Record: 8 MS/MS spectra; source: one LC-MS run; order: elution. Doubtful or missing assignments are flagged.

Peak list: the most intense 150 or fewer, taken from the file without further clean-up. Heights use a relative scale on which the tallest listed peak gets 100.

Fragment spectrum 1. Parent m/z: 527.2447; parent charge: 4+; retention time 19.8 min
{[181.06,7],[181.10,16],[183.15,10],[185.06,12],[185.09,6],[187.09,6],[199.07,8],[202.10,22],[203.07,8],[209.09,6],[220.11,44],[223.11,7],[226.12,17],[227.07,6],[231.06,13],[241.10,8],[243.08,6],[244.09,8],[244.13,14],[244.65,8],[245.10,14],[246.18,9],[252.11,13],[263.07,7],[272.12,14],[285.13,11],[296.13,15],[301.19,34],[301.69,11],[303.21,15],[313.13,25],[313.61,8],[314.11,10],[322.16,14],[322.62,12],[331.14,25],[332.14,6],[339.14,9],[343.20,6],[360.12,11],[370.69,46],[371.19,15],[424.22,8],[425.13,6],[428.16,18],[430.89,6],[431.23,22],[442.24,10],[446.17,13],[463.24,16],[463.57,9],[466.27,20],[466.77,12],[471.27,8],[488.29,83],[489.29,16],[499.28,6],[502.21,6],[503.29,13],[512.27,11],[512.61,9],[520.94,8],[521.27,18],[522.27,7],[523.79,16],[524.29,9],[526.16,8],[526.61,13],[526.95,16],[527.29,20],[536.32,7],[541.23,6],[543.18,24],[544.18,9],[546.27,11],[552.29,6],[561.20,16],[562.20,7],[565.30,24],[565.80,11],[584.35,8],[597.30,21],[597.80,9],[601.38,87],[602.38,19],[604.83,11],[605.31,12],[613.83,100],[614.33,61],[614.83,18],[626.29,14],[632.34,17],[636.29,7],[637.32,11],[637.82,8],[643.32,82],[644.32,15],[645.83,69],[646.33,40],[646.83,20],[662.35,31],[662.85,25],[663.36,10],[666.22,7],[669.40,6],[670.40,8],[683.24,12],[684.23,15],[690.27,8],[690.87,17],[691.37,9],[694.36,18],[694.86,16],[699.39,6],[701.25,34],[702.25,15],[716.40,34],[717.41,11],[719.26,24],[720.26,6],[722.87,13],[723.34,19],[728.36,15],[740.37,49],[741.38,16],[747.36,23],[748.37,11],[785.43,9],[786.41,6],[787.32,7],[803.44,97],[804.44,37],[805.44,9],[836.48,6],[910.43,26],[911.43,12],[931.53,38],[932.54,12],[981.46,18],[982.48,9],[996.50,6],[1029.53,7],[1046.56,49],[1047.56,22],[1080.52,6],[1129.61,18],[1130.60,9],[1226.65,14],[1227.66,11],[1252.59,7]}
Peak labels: 303.21 (y_2) | 488.29 (y_4) | 244.65 (y_4++) | 601.38 (y_5) | 301.19 (y_5++) | 716.40 (y_6) | 803.44 (y_7) | 931.53 (y_8) | 466.27 (y_8++) | 1046.56 (y_9) | 523.79 (y_9++) | 597.30 (y_10++) | 645.83 (y_11++) | 430.89 (y_11+++) | 694.36 (y_12++) | 463.24 (y_12+++) | 722.87 (y_13++) | 331.14 (b_2) | 446.17 (b_3) | 561.20 (b_4) | 719.26 (b_6) | 471.27 (y_4-NH3) | 584.35 (y_5-NH3) | 699.39 (y_6-NH3) | 785.43 (y_7-H2O) | 786.41 (y_7-NH3) | 1029.53 (y_9-NH3) | 565.30 (y_10-CH4SO++) | 1226.65 (y_11-CH4SO) | 613.83 (y_11-CH4SO++) | 637.32 (y_11-NH3++) | 662.35 (y_12-CH4SO++) | 690.87 (y_13-CH4SO++) | 313.13 (b_2-H2O) | 314.11 (b_2-NH3) | 428.16 (b_3-H2O) | 543.18 (b_4-H2O) | 701.25 (b_6-H2O) | 185.06 (internal SD-H2O) | 203.07 (internal SD) | 231.06 (internal DD) | 244.09 (internal QD) | 244.13 (internal DK) | 245.10 (internal PM(+15.99)) | 263.07 (internal M(+15.99)D) | 360.12 (internal PM(+15.99)D) | 690.27 (internal PM(+15.99)DKSD) | 301.69 (y_5++ isotope) | 332.14 (b_2 isotope) | 463.57 (y_12+++ isotope) | 466.77 (y_8++ isotope) | 489.29 (y_4 isotope) | 524.29 (y_9++ isotope) | 562.20 (b_4 isotope) | 565.80 (y_10-CH4SO++ isotope) | 597.80 (y_10++ isotope) | 602.38 (y_5 isotope) | 614.33 (y_11-CH4SO++ isotope) | 614.83 (y_11-CH4SO++ 2nd isotope) | 637.82 (y_11-NH3++ isotope) | 646.33 (y_11++ isotope) | 646.83 (y_11++ 2nd isotope) | 662.85 (y_12-CH4SO++ isotope) | 663.36 (y_12-CH4SO++ 2nd isotope) | 691.37 (y_13-CH4SO++ isotope) | 694.86 (y_12++ isotope) | 702.25 (b_6-H2O isotope) | 717.41 (y_6 isotope) | 720.26 (b_6 isotope) | 804.44 (y_7 isotope) | 805.44 (y_7 2nd isotope) | 932.54 (y_8 isotope) | 1047.56 (y_9 isotope) | 1227.66 (y_11-CH4SO isotope)
Best hit: W(+15.99)QDDTGPPM(+15.99)DKSDLGQKR
Posterior probability: 70%
Neutral mass: 2104.950 Da

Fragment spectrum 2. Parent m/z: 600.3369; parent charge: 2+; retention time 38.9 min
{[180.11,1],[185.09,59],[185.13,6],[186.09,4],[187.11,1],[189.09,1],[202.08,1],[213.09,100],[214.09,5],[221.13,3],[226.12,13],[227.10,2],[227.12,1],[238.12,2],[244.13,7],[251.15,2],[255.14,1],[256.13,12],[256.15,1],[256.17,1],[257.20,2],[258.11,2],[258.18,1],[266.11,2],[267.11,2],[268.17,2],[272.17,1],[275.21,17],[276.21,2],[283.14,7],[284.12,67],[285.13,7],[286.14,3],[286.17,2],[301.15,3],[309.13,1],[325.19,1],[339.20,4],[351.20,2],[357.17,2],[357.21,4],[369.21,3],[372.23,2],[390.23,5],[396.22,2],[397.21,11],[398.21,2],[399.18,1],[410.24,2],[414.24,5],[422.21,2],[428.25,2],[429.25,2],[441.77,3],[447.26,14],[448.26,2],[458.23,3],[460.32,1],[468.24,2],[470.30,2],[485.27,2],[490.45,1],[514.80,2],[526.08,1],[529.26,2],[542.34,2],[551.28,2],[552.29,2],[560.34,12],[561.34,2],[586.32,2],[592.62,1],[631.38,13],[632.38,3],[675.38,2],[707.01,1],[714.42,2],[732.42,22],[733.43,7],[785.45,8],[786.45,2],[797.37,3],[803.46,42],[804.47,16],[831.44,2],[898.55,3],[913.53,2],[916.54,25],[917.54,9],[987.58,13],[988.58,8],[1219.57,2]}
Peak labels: 275.21 (y_2) | 390.23 (y_3) | 447.26 (y_4) | 560.34 (y_5) | 631.38 (y_6) | 732.42 (y_7) | 803.46 (y_8) | 916.54 (y_9) | 987.58 (y_10) | 213.09 (b_2) | 284.12 (b_3) | 397.21 (b_4) | 468.24 (b_5) | 257.20 (y_2-H2O) | 258.18 (y_2-NH3) | 372.23 (y_3-H2O) | 429.25 (y_4-H2O) | 714.42 (y_7-H2O) | 785.45 (y_8-H2O) | 266.11 (b_3-H2O) | 551.28 (b_6-H2O) | 185.09 (a_2) | 256.13 (a_3) | 369.21 (a_4) | 185.13 (internal AL) | 244.13 (internal DK) | 256.17 (internal AAL) | 286.14 (internal LGD) | 301.15 (internal GDK) | 357.17 (internal ALGD) | 357.21 (internal ALAT) | 414.24 (internal LGDK) | 186.09 (a_2 isotope) | 214.09 (b_2 isotope) | 276.21 (y_2 isotope) | 285.13 (b_3 isotope) | 398.21 (b_4 isotope) | 448.26 (y_4 isotope) | 561.34 (y_5 isotope) | 632.38 (y_6 isotope) | 733.43 (y_7 isotope) | 786.45 (y_8-H2O isotope) | 804.47 (y_8 isotope) | 917.54 (y_9 isotope) | 988.58 (y_10 isotope)
Best hit: (+26.02)-DAALATALGDKK
Posterior probability: 85%
Mass error: +2.9 ppm | Neutral mass: 1198.659 Da

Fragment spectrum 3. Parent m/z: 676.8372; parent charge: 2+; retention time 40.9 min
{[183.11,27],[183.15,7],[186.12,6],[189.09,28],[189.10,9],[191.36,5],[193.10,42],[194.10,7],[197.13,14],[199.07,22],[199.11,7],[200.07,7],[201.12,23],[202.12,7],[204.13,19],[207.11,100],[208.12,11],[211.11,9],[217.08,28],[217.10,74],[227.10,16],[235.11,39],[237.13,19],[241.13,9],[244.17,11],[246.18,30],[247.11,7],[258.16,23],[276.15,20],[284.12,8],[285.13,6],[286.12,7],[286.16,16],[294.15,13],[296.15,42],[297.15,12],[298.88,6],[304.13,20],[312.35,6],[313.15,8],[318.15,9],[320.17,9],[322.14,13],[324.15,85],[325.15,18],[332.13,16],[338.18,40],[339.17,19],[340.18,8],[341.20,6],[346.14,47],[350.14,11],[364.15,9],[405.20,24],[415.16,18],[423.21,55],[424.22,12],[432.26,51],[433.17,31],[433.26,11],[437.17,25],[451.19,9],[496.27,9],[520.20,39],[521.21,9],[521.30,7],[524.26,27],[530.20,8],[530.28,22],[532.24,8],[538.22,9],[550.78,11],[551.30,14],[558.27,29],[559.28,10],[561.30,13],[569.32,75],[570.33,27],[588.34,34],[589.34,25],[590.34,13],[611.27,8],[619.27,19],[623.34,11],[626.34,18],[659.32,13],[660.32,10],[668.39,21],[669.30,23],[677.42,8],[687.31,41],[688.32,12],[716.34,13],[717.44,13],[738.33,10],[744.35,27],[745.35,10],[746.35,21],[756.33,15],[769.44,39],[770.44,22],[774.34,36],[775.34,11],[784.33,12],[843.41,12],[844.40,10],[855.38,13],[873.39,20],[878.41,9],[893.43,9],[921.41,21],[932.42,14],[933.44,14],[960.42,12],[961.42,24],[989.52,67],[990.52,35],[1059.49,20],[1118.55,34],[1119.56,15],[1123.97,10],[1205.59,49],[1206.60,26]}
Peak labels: none
Best hit: unassigned
Neutral mass: 1351.660 Da

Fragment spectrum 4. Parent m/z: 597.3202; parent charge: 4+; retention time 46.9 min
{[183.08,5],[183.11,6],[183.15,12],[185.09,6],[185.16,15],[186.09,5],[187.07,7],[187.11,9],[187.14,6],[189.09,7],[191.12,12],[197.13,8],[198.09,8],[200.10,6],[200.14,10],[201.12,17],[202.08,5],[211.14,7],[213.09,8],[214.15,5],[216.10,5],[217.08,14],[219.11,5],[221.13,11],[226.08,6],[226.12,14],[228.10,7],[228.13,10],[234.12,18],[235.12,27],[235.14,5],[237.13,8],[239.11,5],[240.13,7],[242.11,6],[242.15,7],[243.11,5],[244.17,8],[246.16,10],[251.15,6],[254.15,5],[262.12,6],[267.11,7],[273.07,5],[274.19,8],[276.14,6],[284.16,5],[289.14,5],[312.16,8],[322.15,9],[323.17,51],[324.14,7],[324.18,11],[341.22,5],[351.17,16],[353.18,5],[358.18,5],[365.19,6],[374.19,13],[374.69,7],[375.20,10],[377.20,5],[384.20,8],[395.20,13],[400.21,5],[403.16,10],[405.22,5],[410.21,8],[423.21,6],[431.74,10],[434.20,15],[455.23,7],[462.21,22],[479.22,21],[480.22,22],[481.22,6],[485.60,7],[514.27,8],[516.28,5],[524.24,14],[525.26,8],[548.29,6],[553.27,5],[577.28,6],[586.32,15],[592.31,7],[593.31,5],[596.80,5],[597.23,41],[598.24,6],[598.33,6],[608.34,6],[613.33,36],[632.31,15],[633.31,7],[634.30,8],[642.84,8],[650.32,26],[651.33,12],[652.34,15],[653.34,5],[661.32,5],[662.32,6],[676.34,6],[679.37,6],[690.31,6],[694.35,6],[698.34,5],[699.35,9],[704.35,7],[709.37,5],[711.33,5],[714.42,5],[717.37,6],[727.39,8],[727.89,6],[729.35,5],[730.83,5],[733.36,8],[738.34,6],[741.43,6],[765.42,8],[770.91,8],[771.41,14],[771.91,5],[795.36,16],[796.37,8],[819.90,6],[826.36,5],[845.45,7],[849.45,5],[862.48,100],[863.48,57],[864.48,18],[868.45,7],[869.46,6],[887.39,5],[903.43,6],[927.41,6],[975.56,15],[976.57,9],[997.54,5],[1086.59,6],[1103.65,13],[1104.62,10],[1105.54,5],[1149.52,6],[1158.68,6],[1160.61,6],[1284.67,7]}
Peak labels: 395.20 (y_3) | 524.24 (y_4) | 652.34 (y_5) | 765.42 (y_6) | 862.48 (y_7) | 431.74 (y_7++) | 975.56 (y_8) | 727.39 (y_13++) | 770.91 (y_14++) | 650.32 (b_7) | 374.19 (b_8++) | 845.45 (y_7-NH3) | 1086.59 (y_9-NH3) | 632.31 (b_7-H2O) | 365.19 (b_8-H2O++) | 284.16 (internal SPV) | 341.22 (internal VQI) | 351.17 (internal PD(-18.01)GV) | 479.22 (internal PD(-18.01)GVQ) | 480.22 (internal PHSAS) | 592.31 (internal PD(-18.01)GVQI) | 374.69 (b_8++ isotope) | 481.22 (internal PHSAS isotope) | 633.31 (b_7-H2O isotope) | 651.33 (b_7 isotope) | 653.34 (y_5 isotope) | 727.89 (y_13++ isotope) | 771.41 (y_14++ isotope) | 771.91 (y_14++ 2nd isotope) | 863.48 (y_7 isotope) | 864.48 (y_7 2nd isotope) | 976.57 (y_8 isotope)
Best hit: GIPHSASPVSPD(-18.01)GVQIPLKEYGR
Posterior probability: 35%
Neutral mass: 2385.252 Da

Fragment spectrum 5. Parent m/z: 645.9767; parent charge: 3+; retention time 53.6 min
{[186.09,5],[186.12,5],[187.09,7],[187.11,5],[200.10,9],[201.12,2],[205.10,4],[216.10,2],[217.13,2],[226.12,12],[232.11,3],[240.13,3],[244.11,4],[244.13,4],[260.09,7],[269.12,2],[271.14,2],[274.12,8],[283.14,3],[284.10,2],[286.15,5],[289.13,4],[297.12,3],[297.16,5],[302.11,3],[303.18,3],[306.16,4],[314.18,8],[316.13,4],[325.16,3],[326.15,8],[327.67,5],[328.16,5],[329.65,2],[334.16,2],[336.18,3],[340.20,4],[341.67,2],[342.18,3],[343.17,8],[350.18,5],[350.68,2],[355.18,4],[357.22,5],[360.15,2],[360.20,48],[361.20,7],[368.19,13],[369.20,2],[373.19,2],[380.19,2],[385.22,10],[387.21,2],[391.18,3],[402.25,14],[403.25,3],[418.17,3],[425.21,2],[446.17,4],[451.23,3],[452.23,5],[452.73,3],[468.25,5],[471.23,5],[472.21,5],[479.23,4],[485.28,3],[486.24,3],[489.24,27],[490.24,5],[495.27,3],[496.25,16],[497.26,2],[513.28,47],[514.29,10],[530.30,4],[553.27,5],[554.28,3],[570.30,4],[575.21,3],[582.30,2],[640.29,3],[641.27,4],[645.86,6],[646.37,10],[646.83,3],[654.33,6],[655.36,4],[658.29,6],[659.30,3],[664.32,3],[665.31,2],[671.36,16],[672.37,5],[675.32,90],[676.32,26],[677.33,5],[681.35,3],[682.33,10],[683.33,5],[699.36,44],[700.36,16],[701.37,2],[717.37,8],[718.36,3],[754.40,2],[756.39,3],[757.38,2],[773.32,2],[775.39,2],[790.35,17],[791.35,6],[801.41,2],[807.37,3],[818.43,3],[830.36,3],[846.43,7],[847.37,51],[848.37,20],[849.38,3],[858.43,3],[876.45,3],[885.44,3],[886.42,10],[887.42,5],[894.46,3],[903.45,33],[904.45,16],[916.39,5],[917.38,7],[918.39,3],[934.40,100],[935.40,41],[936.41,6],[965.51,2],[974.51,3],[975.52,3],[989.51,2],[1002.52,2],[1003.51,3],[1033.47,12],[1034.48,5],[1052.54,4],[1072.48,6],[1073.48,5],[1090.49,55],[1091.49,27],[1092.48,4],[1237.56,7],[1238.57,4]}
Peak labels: 303.18 (y_2) | 360.20 (y_3) | 489.24 (y_4) | 675.32 (y_5) | 790.35 (y_6) | 847.37 (y_7) | 934.40 (y_8) | 1033.47 (y_9) | 1090.49 (y_10) | 1237.56 (y_11) | 186.12 (b_1) | 314.18 (b_3) | 385.22 (b_4) | 513.28 (b_5) | 699.36 (b_6) | 350.18 (b_6++) | 846.43 (b_7) | 903.45 (b_8) | 452.23 (b_8++) | 1002.52 (b_9) | 286.15 (y_2-NH3) | 343.17 (y_3-NH3) | 471.23 (y_4-H2O) | 472.21 (y_4-NH3) | 658.29 (y_5-NH3) | 329.65 (y_5-NH3++) | 773.32 (y_6-NH3) | 916.39 (y_8-H2O) | 917.38 (y_8-NH3) | 1072.48 (y_10-H2O) | 226.12 (b_2-NH3) | 297.16 (b_3-NH3) | 368.19 (b_4-NH3) | 495.27 (b_5-H2O) | 496.25 (b_5-NH3) | 681.35 (b_6-H2O) | 682.33 (b_6-NH3) | 341.67 (b_6-NH3++) | 885.44 (b_8-H2O) | 886.42 (b_8-NH3) | 357.22 (a_4) | 485.28 (a_5) | 671.36 (a_6) | 818.43 (a_7) | 186.09 (internal GQ) | 200.10 (internal AQ) | 205.10 (internal FG) | 244.13 (internal GVS) | 260.09 (internal SGD) | 271.14 (internal AAQ) | 274.12 (internal DW-CO) | 302.11 (internal DW) | 306.16 (internal WF-CO) | 316.13 (internal WE) | 328.16 (internal GAAQ) | 334.16 (internal WF) | 391.18 (internal WFG) | 446.17 (internal SGDW) | 490.24 (internal WFGV) | 350.68 (b_6++ isotope) | 361.20 (y_3 isotope) | 369.20 (b_4-NH3 isotope) | 452.73 (b_8++ isotope) | 497.26 (b_5-NH3 isotope) | 659.30 (y_5-NH3 isotope) | 672.37 (a_6 isotope) | 676.32 (y_5 isotope) | 677.33 (y_5 2nd isotope) | 683.33 (b_6-NH3 isotope) | 700.36 (b_6 isotope) | 701.37 (b_6 2nd isotope) | 791.35 (y_6 isotope) | 848.37 (y_7 isotope) | 849.38 (y_7 2nd isotope) | 904.45 (b_8 isotope) | 935.40 (y_8 isotope) | 936.41 (y_8 2nd isotope) | 1034.48 (y_9 isotope) | 1073.48 (y_10-H2O isotope) | 1091.49 (y_10 isotope)
Best hit: (+57.02)-KGAAQWFGVSGDWEGQR
Posterior probability: 70%
Neutral mass: 1934.908 Da

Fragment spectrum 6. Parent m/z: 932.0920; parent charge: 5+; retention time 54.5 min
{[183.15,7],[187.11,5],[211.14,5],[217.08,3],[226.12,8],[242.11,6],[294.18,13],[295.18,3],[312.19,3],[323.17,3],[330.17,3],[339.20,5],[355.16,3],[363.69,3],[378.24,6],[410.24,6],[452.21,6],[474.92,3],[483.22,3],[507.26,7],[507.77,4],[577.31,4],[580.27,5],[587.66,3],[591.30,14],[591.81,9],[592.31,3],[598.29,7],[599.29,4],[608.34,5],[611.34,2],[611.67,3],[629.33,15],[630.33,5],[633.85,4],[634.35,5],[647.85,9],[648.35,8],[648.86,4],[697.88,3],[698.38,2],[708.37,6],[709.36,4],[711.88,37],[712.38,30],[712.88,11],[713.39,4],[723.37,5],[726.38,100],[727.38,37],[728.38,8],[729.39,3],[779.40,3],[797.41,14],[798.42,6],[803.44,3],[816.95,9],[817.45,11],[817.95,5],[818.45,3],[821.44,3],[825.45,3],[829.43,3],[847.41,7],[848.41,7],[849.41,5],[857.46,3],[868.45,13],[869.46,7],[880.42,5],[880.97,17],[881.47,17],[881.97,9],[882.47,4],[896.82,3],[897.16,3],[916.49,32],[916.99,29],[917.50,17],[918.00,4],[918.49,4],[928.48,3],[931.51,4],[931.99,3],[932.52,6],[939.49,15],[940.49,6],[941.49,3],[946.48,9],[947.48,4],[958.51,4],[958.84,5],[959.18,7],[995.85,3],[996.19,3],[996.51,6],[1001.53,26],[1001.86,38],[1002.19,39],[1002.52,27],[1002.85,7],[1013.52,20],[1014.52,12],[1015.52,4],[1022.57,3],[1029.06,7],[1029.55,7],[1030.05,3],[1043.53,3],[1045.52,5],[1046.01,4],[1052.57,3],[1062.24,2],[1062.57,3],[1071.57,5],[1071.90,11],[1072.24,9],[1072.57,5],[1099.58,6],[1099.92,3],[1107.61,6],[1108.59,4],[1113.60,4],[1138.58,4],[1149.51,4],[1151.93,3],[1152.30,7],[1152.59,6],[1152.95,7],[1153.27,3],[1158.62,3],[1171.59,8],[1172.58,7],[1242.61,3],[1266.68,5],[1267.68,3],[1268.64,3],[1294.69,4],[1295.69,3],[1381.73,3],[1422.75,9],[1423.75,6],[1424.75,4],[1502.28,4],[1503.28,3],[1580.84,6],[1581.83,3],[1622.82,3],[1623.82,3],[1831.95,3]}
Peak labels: none
Best hit: unidentified
Neutral mass: 4655.424 Da

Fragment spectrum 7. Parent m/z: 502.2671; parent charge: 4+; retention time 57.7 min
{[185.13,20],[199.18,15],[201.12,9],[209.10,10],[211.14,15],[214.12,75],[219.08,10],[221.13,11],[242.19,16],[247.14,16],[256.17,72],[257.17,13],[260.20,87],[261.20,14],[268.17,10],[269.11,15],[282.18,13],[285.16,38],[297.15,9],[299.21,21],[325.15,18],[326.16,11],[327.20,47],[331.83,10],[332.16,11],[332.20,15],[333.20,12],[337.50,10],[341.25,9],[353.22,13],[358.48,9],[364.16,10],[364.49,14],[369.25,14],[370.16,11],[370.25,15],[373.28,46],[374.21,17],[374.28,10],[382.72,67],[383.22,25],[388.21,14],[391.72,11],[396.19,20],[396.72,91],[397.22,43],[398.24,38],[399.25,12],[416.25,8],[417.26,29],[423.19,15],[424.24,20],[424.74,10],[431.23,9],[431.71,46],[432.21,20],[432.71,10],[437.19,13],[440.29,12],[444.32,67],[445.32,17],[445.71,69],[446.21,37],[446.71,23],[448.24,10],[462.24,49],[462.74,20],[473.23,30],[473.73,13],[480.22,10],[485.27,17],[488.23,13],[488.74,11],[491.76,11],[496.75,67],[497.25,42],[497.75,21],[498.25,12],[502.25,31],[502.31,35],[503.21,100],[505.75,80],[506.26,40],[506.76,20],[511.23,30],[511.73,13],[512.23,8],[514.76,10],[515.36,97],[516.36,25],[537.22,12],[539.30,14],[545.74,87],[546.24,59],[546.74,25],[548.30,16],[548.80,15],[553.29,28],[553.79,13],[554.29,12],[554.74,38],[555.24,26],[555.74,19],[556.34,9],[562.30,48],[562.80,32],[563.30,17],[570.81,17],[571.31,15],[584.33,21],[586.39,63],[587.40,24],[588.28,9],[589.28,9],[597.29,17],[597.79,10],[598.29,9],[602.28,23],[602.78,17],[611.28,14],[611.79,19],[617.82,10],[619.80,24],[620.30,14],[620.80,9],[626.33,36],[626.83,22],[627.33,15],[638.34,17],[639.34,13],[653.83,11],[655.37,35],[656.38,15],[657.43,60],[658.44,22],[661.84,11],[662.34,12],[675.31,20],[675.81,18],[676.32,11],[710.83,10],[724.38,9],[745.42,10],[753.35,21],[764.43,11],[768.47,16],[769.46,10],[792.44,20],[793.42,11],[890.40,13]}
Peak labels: 260.20 (y_2) | 373.28 (y_3) | 444.32 (y_4) | 515.36 (y_5) | 586.39 (y_6) | 657.43 (y_7) | 416.25 (b_3) | 753.35 (b_6) | 890.40 (b_7) | 445.71 (b_7++) | 511.23 (b_8++) | 554.74 (b_9++) | 370.16 (b_9+++) | 611.28 (b_10++) | 675.31 (b_11++) | 710.83 (b_12++) | 242.19 (y_2-H2O) | 268.17 (b_2-NH3) | 485.27 (b_4-H3PO4) | 584.33 (b_5-H3PO4) | 655.37 (b_6-H3PO4) | 792.44 (b_7-H3PO4) | 396.72 (b_7-H3PO4++) | 437.19 (b_7-NH3++) | 462.24 (b_8-H3PO4++) | 505.75 (b_9-H3PO4++) | 545.74 (b_9-H2O++) | 562.30 (b_10-H3PO4++) | 602.28 (b_10-H2O++) | 626.33 (b_11-H3PO4++) | 661.84 (b_12-H3PO4++) | 185.13 (internal AL) | 201.12 (internal SL) | 209.10 (internal AH) | 214.12 (internal AAA) | 219.08 (internal MS) | 256.17 (internal AAL) | 269.11 (internal HM) | 285.16 (internal AAAA) | 327.20 (internal AAAL) | 332.16 (internal MSL) | 369.25 (internal AALL) | 261.20 (y_2 isotope) | 374.28 (y_3 isotope) | 397.22 (b_7-H3PO4++ isotope) | 445.32 (y_4 isotope) | 446.21 (b_7++ isotope) | 446.71 (b_7++ 2nd isotope) | 462.74 (b_8-H3PO4++ isotope) | 506.26 (b_9-H3PO4++ isotope) | 506.76 (b_9-H3PO4++ 2nd isotope) | 511.73 (b_8++ isotope) | 512.23 (b_8++ 2nd isotope) | 516.36 (y_5 isotope) | 546.24 (b_9-H2O++ isotope) | 546.74 (b_9-H2O++ 2nd isotope) | 555.24 (b_9++ isotope) | 555.74 (b_9++ 2nd isotope) | 562.80 (b_10-H3PO4++ isotope) | 563.30 (b_10-H3PO4++ 2nd isotope) | 587.40 (y_6 isotope) | 602.78 (b_10-H2O++ isotope) | 611.79 (b_10++ isotope) | 626.83 (b_11-H3PO4++ isotope) | 627.33 (b_11-H3PO4++ 2nd isotope) | 656.38 (b_6-H3PO4 isotope) | 658.44 (y_7 isotope) | 662.34 (b_12-H3PO4++ isotope) | 675.81 (b_11++ isotope) | 676.32 (b_11++ 2nd isotope)
Best hit: KRMS(+79.97)VAHMSLQAAAALLK
Posterior probability: 95%
Mass error: +1.3 ppm | Neutral mass: 2005.039 Da

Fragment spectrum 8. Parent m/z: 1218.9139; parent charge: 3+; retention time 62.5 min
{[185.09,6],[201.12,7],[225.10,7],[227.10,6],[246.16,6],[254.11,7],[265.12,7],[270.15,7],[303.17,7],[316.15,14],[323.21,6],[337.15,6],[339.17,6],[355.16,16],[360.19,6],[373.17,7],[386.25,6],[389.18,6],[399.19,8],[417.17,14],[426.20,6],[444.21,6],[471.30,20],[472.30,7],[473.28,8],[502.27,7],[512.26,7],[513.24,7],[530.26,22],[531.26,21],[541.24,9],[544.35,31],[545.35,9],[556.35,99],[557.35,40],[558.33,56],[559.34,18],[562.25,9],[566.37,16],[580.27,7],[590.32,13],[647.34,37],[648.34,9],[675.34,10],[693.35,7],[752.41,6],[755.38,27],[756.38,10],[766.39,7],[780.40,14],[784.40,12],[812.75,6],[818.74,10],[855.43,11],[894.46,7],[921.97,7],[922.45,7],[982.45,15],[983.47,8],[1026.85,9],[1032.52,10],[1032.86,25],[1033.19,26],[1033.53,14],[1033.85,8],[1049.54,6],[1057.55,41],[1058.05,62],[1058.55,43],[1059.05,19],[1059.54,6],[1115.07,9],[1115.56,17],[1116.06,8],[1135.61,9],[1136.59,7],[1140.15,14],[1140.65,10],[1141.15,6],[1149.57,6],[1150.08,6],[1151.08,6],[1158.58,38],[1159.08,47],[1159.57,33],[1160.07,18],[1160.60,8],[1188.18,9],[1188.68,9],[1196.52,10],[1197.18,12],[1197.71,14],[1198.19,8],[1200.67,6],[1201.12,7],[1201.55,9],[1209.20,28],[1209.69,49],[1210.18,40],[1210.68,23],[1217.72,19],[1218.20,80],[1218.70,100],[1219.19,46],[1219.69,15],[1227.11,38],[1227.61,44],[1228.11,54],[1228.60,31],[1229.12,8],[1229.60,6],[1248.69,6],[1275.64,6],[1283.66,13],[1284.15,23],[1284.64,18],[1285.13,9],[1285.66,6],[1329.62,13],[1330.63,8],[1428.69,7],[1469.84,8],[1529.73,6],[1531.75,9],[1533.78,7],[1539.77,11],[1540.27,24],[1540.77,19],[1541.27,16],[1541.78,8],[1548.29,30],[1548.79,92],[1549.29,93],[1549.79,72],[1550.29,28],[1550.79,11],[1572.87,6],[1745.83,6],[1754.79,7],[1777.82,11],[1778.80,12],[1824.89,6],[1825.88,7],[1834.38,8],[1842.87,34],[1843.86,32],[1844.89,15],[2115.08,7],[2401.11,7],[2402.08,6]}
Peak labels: 541.24 (y_4) | 983.47 (y_8) | 1777.82 (y_16) | 982.45 (b_18++) | 1196.52 (y_10-NH3) | 339.17 (b_3-H2O)
Best hit: VQEAQKSQTEEITSTTDSVYTGGTEVM(+15.99)VPSFC(+57.02)K with an M+1 precursor
Posterior probability: 50%
Neutral mass: 3653.720 Da (M+1 peak)

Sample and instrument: The sample comes from Homo sapiens. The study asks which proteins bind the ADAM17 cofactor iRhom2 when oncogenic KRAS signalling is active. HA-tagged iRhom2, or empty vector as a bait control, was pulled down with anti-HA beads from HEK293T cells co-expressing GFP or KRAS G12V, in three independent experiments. Sample details: material: cells (anti-HA immunoprecipitate); genotype: HA-iRhom2 wild type; treatment: KRAS G12V expression; medium: DMEM high glucose with 10% FBS; extract: anti-HA pull-down, on-bead tryptic digest. Cleaved with trypsin. MS instrument: Q Exactive | fragmentation: HCD.